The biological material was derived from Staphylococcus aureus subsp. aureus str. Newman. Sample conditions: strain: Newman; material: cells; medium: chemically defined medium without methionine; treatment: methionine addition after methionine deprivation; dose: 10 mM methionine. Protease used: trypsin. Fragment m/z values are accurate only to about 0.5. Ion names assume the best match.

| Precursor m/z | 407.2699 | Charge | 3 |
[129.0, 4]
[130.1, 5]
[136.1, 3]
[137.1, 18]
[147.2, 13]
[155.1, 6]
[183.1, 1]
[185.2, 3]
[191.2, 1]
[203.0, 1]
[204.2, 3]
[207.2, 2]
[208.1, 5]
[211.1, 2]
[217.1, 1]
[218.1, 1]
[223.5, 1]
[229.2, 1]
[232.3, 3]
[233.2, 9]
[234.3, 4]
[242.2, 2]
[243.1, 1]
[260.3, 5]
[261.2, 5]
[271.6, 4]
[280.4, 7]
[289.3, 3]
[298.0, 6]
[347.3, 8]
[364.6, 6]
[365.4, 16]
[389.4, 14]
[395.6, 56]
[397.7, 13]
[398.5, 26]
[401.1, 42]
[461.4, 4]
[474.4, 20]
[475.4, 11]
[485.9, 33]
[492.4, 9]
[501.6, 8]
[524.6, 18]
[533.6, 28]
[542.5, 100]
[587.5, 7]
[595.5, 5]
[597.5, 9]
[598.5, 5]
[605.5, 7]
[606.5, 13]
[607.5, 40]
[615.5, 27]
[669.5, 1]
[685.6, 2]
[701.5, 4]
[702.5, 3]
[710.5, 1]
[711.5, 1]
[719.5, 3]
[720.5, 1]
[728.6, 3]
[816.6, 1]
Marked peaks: y1 155.1; y3 365.4; y4 501.6; y5 615.5; y6 728.6; y8²⁺ 485.9; y9²⁺ 542.5; b4 492.4; b5 605.5; b6 719.5; b9²⁺ 533.6; b2-H2O 232.3; b2-NH3 233.2; b4-H2O 474.4; b5-H2O 587.5; b6-H2O 701.5; b9-H2O²⁺ 524.6; b3-NH3 or y3-H2O 347.3; parent-H2O³⁺ 401.1; b6 13C 720.5
Best match: K(+8.01)LNQINK(+8.01)PLK(+8.01) (0.99)
Modified residues: a heavy SILAC label on K1, a heavy SILAC label on K7 and a heavy SILAC label on K10 | Monoisotopic mass: 1218.7874 Da | Protein: Metallo-beta-lactamase superfamily protein (NWMN_1449, A0A0H3KGQ4) | Protein positions: 39-48 | Species: Staphylococcus aureus | Precursor neutral mass: 1218.788 Da